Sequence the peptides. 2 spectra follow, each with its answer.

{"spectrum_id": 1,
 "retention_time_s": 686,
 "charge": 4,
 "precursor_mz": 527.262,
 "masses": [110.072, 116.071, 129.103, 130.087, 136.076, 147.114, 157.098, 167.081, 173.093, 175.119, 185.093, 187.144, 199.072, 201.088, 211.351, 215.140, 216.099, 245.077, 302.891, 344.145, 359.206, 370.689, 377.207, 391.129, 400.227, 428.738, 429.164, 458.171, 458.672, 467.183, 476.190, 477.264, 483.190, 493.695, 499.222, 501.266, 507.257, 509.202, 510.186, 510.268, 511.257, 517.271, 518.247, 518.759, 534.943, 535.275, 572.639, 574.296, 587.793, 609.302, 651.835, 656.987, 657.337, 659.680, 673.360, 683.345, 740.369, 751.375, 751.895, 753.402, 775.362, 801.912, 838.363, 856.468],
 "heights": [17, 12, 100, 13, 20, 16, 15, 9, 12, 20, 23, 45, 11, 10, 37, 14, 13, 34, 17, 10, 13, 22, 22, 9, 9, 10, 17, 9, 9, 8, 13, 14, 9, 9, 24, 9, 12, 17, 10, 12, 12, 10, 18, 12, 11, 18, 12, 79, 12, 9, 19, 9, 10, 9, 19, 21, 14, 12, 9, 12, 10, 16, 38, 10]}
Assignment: M[Oxidation]DQITAQKEEDKVGGTPSR
Chance of being right: 0.99
Formula: C85H144N26O34S
Explained peaks: 175.119 [y1] | 359.206 [y3] | 517.271 [y5] | 574.296 [y6] | 673.360 [y7] | 587.793 [y11^2] | 651.835 [y12^2] | 501.266 [y14^3] | 801.912 [y15^2] | 534.943 [y15^3] | 572.639 [y16^3] | 391.129 [b3] | 199.072 [b2-64] | 216.099 [int(GGT)] | 535.275 [y15^3+i]

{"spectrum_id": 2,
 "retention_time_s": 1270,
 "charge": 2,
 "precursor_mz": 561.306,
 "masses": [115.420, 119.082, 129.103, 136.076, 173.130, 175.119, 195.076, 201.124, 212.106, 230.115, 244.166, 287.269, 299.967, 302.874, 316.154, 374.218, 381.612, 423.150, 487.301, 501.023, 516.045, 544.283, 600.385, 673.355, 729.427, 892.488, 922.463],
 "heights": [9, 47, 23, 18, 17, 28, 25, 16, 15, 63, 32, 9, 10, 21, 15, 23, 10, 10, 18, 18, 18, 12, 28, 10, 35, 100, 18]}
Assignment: TQYELIAQR
Chance of being right: 0.95
Formula: C49H80N14O16
Explained peaks: 175.119 [y1] | 374.218 [y3] | 487.301 [y4] | 600.385 [y5] | 729.427 [y6] | 892.488 [y7] | 230.115 [b2] | 212.106 [b2-18] | 136.076 [imm. Y]

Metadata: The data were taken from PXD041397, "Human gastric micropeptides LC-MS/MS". The sample comes from Homo sapiens. Tissue powder lysed in urea/thiourea buffer, ultrafiltration (3-10 kDa and <3 kDa fractions), trypsin digestion, C18 nanoLC, Orbitrap data-dependent MS/MS. Cleavage enzyme: trypsin. Tandem mass spectra were obtained on Orbitrap Fusion Lumos.